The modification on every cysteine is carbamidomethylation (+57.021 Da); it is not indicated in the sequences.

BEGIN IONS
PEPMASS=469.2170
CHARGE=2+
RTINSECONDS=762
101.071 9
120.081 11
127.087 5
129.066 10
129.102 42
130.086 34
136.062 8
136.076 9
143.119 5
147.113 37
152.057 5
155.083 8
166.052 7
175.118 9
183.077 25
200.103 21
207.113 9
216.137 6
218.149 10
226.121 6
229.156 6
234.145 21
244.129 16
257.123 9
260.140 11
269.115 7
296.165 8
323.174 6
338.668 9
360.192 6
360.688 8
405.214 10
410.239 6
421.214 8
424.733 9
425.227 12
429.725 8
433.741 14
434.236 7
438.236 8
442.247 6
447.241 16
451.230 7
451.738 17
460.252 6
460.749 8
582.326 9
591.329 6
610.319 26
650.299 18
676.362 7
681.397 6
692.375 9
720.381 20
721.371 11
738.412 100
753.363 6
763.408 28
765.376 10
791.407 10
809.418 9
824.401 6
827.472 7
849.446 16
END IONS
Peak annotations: y1-H2O 129.102, y1-NH3 130.086, y1 147.113, y2-H2O 244.129, a2 260.140, y6 650.299
Peptide call: TWASETDK (90%)
Modified residues: none | Molecular formula: C40H60N10O16 | Monoisotopic mass: 936.4189 Da | Mass error: +0.6 ppm | Explained intensity: 19% | Bonds covered: 2 of 7 | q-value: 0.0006 | Stretches of unproven order: T1-W2, A3-D7

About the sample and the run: Enzyme: trypsin. Fragmentation: HCD; instrument: Orbitrap Exploris 240.